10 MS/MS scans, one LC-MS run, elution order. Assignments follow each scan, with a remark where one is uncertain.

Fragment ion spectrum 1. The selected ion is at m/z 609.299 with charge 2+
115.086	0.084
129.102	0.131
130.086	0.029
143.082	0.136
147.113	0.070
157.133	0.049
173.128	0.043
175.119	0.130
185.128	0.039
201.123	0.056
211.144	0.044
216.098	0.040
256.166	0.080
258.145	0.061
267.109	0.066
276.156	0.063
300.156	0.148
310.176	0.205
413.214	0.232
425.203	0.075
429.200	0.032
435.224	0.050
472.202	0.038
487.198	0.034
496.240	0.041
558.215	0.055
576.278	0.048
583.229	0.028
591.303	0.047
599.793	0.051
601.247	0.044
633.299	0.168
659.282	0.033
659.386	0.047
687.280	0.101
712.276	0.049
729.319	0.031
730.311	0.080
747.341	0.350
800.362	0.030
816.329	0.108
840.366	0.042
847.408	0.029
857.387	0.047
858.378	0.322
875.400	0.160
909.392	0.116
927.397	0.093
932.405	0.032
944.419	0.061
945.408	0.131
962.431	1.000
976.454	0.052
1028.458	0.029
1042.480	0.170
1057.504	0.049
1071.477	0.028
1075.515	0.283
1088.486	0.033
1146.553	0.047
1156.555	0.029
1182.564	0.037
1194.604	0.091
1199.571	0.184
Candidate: AALSQNGYHEK (99%)
Bonds covered: 10 of 10
Matched peaks: 147.113 [y1 +K], 276.156 [y2 +E], 413.214 [y3 +H], 576.278 [y4 +Y], 633.299 [y5 +G], 747.341 [y6 +N], 875.400 [y7 +Q], 962.431 [y8 +S], 1075.515 [y9 +L], 1146.553 [y10 +A], 143.082 [b2 +AA], 256.166 [b3 +L], 1071.477 [b10], 129.102 [y1-H2O], 130.086 [y1-NH3], 258.145 [y2-H2O], 730.311 [y6-NH3], 857.387 [y7-H2O], 858.378 [y7-NH3], 429.200 [y7-H2O²⁺], 944.419 [y8-H2O], 945.408 [y8-NH3], 1057.504 [y9-H2O], 115.086 [a2], 157.133 [int. AL-CO], 173.128 [int. LS-CO], 185.128 [int. AL], 201.123 [int. LS], 216.098 [int. SQ], 267.109 [int. HE]

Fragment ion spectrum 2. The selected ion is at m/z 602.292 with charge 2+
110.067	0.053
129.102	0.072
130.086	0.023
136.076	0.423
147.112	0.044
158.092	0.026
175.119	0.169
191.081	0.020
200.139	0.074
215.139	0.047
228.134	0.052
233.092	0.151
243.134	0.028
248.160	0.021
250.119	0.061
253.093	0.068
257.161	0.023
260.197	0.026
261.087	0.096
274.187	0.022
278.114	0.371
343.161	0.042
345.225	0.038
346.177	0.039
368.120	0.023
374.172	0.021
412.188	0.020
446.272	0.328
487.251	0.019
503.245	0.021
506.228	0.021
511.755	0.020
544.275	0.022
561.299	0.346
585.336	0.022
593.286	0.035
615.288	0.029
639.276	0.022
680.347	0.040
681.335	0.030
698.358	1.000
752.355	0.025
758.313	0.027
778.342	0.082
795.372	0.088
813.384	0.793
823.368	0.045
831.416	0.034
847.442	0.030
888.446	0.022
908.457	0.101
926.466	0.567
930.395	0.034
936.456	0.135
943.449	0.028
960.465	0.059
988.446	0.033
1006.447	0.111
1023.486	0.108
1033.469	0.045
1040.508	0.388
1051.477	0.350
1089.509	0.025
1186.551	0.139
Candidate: YNLDHDTAVR (99%)
Bonds covered: 9 of 9
Matched peaks: 175.119 [y1 +R], 274.187 [y2 +V], 345.225 [y3 +A], 446.272 [y4 +T], 561.299 [y5 +D], 698.358 [y6 +H], 813.384 [y7 +D], 926.466 [y8 +L], 1040.508 [y9 +N], 278.114 [b2 +YN], 506.228 [b4 +LD], 758.313 [b6 +HD], 930.395 [b8 +TA], 158.092 [y1-NH3], 257.161 [y2-NH3], 544.275 [y5-NH3], 680.347 [y6-H2O], 681.335 [y6-NH3], 795.372 [y7-H2O], 908.457 [y8-H2O], 1023.486 [y9-NH3], 511.755 [y9-H2O²⁺], 261.087 [b2-NH3], 374.172 [b3-NH3], 250.119 [a2], 593.286 [parent-H2O²⁺], 200.139 [int. NL-CO], 228.134 [int. NL], 253.093 [int. DH], 343.161 [int. NLD], 368.120 [int. DHD], 136.076 [immonium Y]

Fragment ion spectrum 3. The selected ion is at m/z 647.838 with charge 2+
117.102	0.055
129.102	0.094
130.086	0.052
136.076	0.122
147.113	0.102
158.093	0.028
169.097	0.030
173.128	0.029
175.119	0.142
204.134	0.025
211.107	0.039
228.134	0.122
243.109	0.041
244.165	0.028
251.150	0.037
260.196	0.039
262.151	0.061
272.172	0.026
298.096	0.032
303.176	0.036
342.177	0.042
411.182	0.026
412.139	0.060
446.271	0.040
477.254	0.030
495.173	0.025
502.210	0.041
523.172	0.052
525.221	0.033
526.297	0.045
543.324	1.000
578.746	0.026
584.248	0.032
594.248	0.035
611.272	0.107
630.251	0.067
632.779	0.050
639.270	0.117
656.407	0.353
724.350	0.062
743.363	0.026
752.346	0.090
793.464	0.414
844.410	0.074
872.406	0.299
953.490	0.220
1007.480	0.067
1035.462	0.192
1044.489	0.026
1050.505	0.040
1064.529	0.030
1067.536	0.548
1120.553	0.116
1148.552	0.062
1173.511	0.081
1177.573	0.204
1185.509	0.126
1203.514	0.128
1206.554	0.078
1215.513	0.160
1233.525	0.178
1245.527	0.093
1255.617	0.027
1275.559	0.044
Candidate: VQNC(+57.02)HLPAISR (99%)
Bonds covered: 8 of 10
Matched peaks: 175.119 [y1 +R], 262.151 [y2 +S], 446.271 [y4 +AI], 543.324 [y5 +P], 656.407 [y6 +L], 793.464 [y7 +H], 953.490 [y8 +C(+57.02)], 477.254 [y8²⁺], 1067.536 [y9 +N], 228.134 [b2 +VQ], 342.177 [b3 +N], 502.210 [b4 +C(+57.02)], 639.270 [b5 +H], 752.346 [b6 +L], 1120.553 [b10], 158.093 [y1-NH3], 526.297 [y5-NH3], 1050.505 [y9-NH3], 1177.573 [y10-H2O], 211.107 [b2-NH3], 611.272 [a5], 724.350 [a6], 169.097 [int. PA], 243.109 [int. QN], 251.150 [int. HL], 298.096 [int. C(+57.02)H], 411.182 [int. C(+57.02)HL], 412.139 [int. NC(+57.02)H], 525.221 [int. NC(+57.02)HL]

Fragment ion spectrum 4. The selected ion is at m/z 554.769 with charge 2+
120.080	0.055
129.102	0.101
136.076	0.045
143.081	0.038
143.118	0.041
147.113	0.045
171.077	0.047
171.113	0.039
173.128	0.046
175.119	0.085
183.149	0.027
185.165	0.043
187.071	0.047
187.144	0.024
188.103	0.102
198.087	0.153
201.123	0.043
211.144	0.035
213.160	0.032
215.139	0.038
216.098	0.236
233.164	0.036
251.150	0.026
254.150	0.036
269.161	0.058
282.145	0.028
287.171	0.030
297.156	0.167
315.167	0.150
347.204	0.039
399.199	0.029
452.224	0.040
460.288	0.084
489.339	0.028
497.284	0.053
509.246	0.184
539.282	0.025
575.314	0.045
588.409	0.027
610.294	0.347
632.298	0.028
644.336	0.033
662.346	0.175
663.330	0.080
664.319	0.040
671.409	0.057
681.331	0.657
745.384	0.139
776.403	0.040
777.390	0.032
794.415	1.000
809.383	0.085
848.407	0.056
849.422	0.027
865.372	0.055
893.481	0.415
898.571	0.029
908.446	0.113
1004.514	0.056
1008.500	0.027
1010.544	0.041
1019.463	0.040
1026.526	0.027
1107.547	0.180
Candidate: EGIM(+15.99)SDLATR (90%)
Bonds covered: 7 of 9
Matched peaks: 175.119 [y1 +R], 347.204 [y3 +AT], 460.288 [y4 +L], 575.314 [y5 +D], 662.346 [y6 +S], 809.383 [y7 +M(+15.99)], 187.071 [b2 +EG], 644.336 [y6-H2O], 745.384 [y7-CH4SO], 282.145 [b3-H2O]
Likely also present: NTVLATGGYGR [z=2] - 216.098 [b2], 315.167 [b3], 452.224 [y4], 509.246 [y5], 610.294 [y6], 681.331 [y7], 794.415 [y8], 893.481 [y9]

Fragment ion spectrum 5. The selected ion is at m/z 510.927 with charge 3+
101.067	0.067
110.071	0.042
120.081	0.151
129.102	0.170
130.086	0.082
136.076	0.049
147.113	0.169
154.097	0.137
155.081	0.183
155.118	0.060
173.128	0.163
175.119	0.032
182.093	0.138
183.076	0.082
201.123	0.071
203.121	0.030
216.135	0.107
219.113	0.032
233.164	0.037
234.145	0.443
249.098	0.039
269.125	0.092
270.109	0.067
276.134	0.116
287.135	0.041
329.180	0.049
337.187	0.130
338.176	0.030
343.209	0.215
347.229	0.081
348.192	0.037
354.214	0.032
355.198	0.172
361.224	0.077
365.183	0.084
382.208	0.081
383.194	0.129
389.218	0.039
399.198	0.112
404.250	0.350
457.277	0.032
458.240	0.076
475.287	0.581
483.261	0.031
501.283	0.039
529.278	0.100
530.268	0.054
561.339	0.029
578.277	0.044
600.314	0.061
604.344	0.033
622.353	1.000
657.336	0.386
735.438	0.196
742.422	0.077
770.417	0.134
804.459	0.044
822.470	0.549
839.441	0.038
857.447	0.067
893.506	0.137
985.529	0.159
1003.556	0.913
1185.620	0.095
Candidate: KGYMINFVEASGSK (60%)
Matched peaks: 147.113 [y1 +K], 234.145 [y2 +S], 578.277 [y6], 129.102 [y1-H2O], 130.086 [y1-NH3], 216.135 [y2-H2O], 120.081 [immonium F], 136.076 [immonium Y]
Likely also present: QASLFAGLSK [z=2] - 287.135 [b3], 347.229 [y3], 404.250 [y4], 475.287 [y5], 622.353 [y6], 735.438 [y7], 822.470 [y8], 893.506 [y9]

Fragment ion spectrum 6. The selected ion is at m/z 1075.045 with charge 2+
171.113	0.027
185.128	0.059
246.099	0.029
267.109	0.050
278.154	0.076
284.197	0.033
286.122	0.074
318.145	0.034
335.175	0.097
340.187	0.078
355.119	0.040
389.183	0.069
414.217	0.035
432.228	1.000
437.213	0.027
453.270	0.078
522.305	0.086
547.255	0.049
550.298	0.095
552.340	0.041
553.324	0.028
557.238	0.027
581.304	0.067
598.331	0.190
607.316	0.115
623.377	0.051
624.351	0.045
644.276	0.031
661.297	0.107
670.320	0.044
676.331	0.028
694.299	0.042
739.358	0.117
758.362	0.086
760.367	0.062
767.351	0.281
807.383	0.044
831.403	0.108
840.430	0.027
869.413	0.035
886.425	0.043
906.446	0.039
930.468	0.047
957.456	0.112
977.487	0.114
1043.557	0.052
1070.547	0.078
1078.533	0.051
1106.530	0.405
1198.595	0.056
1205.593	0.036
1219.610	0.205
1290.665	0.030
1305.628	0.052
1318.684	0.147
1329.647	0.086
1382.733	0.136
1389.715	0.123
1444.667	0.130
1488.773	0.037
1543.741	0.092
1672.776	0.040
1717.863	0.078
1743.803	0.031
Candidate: IAVEHGC(+57.02)PLEIVAVNDPGMK (99%)
Bonds covered: 15 of 19
Matched peaks: 278.154 [y2 +MK], 335.175 [y3 +G], 432.228 [y4 +P], 547.255 [y5 +D], 661.297 [y6 +N], 760.367 [y7 +V], 831.403 [y8 +A], 930.468 [y9 +V], 1043.557 [y10 +I], 1382.733 [y13 +PLE], 185.128 [b2 +IA], 284.197 [b3 +V], 550.298 [b5 +EH], 607.316 [b6 +G], 767.351 [b7 +C(+57.02)], 977.487 [b9 +PL], 1106.530 [b10 +E], 1219.610 [b11 +I], 1318.684 [b12 +V], 1389.715 [b13 +A], 1717.863 [b16 +VND], 318.145 [y3-NH3], 414.217 [y4-H2O], 644.276 [y6-NH3], 522.305 [a5], 739.358 [a7], 1078.533 [a10], 171.113 [int. AV], 267.109 [int. EH], 286.122 [int. PGM], 340.187 [int. PLE], 355.119 [int. HGC(+57.02)], 437.213 [int. AVEH], 453.270 [int. PLEI], 552.340 [int. PLEIV], 623.377 [int. PLEIVA]

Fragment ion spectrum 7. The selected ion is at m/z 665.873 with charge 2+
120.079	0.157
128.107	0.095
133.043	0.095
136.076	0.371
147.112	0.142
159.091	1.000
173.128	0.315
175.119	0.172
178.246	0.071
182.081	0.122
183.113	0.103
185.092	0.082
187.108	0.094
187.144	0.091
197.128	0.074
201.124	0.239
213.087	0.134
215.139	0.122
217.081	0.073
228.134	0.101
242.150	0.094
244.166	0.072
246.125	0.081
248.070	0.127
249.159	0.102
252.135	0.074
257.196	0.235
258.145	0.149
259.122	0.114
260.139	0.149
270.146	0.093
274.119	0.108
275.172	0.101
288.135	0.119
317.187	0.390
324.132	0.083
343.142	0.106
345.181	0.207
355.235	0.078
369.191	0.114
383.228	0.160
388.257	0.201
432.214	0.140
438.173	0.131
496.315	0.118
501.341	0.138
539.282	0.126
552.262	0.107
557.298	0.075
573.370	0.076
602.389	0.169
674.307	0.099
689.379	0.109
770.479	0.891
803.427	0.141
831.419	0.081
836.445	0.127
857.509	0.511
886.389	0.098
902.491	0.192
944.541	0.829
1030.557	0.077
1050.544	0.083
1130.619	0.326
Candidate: VTWSSPATLLQK (99%)
Bonds covered: 9 of 11
Matched peaks: 147.112 [y1 +K], 275.172 [y2 +Q], 388.257 [y3 +L], 501.341 [y4 +L], 602.389 [y5 +T], 770.479 [y7 +PA], 857.509 [y8 +S], 944.541 [y9 +S], 1130.619 [y10 +W], 201.124 [b2 +VT], 258.145 [y2-NH3], 557.298 [y10-NH3²⁺], 183.113 [b2-H2O], 369.191 [b3-H2O], 173.128 [a2], 185.092 [int. SP], 187.144 [int. TL-CO], 197.128 [int. TL-H2O], 215.139 [int. TL], 242.150 [int. LQ], 246.125 [int. WS-CO], 252.135 [int. PAT-H2O], 260.139 [int. TW-CO], 270.146 [int. PAT], 274.119 [int. WS], 288.135 [int. TW], 355.235 [int. LLQ], 383.228 [int. PATL], 496.315 [int. PATLL], 159.091 [immonium W]

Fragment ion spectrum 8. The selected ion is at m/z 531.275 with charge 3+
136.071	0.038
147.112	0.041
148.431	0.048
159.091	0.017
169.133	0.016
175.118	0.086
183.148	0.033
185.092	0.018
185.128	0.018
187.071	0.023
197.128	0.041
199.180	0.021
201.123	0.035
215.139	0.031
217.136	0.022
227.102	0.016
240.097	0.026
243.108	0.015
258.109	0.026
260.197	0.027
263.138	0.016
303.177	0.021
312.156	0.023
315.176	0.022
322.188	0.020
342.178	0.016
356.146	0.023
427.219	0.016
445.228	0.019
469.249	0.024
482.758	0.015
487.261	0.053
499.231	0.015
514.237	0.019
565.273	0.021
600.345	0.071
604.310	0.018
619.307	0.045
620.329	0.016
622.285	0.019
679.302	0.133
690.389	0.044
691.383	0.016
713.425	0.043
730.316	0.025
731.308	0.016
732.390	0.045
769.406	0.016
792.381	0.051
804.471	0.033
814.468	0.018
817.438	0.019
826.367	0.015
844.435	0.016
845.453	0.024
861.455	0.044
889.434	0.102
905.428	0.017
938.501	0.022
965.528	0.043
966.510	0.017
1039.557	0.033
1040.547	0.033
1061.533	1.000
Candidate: GGQVYVVPIGGMC(+57.02)VR (99%)
Bonds covered: 8 of 14
Matched peaks: 175.118 [y1 +R], 622.285 [y5], 679.302 [y6 +G], 792.381 [y7 +I], 889.434 [y8 +P], 445.228 [y8²⁺], 243.108 [b3 +GGQ], 342.178 [b4 +V], 604.310 [b6 +YV]

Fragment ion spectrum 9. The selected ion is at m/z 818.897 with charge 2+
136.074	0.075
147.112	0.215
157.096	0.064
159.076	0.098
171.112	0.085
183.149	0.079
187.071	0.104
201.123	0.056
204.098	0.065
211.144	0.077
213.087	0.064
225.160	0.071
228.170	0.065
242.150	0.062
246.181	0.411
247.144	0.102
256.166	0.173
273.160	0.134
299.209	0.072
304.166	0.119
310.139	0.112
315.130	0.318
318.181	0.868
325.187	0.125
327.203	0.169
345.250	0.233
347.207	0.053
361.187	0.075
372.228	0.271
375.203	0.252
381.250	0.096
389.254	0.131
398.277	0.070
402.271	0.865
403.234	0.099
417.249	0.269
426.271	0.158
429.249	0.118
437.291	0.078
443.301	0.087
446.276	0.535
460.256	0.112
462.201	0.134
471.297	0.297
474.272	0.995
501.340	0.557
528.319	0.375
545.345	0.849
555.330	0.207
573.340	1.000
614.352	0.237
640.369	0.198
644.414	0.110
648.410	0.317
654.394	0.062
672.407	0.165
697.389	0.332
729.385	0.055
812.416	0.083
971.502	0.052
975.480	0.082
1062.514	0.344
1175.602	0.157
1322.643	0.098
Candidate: DAQFISYDGPPDLAK (99%)
Bonds covered: 9 of 14
Matched peaks: 147.112 [y1 +K], 640.369 [y6], 697.389 [y7 +G], 812.416 [y8 +D], 975.480 [y9 +Y], 1062.514 [y10 +S], 1175.602 [y11 +I], 187.071 [b2 +DA], 315.130 [b3 +Q], 462.201 [b4 +F], 201.123 [y2-NH3], 159.076 [a2], 136.074 [immonium Y]

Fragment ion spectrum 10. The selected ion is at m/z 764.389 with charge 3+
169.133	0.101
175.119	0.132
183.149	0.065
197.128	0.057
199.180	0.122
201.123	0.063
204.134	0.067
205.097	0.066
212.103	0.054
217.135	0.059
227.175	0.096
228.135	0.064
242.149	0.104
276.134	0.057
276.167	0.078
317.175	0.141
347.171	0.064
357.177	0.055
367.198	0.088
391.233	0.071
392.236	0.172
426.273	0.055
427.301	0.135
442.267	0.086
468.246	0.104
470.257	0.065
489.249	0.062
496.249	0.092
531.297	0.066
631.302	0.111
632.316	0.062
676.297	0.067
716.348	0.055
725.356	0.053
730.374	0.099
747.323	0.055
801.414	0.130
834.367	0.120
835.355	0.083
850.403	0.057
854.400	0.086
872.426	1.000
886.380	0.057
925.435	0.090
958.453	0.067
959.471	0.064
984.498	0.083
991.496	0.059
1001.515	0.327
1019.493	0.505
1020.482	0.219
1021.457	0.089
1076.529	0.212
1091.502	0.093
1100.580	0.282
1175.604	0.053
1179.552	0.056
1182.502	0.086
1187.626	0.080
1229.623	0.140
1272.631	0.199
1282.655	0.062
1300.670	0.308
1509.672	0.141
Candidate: FGVARPEDFPVGFAAVYTYGK (99%)
Bonds covered: 13 of 20
Matched peaks: 204.134 [y2 +GK], 367.198 [y3 +Y], 468.246 [y4 +T], 631.302 [y5 +Y], 730.374 [y6 +V], 801.414 [y7 +A], 1076.529 [y10 +GFA], 1175.604 [y11 +V], 205.097 [b2 +FG], 531.297 [b5 +VAR], 872.426 [b8 +PED], 1019.493 [b9 +F], 1272.631 [b12 +PVG], 357.177 [y6-NH3²⁺], 1001.515 [y9-H2O], 854.400 [b8-H2O], 276.167 [a3], 991.496 [a9], 169.133 [int. PV-CO], 197.128 [int. PV], 228.135 [int. GVA], 242.149 [int. AAV], 276.134 [int. GFA], 347.171 [int. GFAA]

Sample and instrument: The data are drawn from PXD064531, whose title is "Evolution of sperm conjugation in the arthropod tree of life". The sample: organism: Cuerna striata; material: spermatostyles (pooled from several males); extract: SDS-PAGE gel slice, in-gel tryptic digest; fraction: gel slice 4. The protein sample was treated with trypsin for digestion. MS/MS acquired on Orbitrap Fusion Lumos.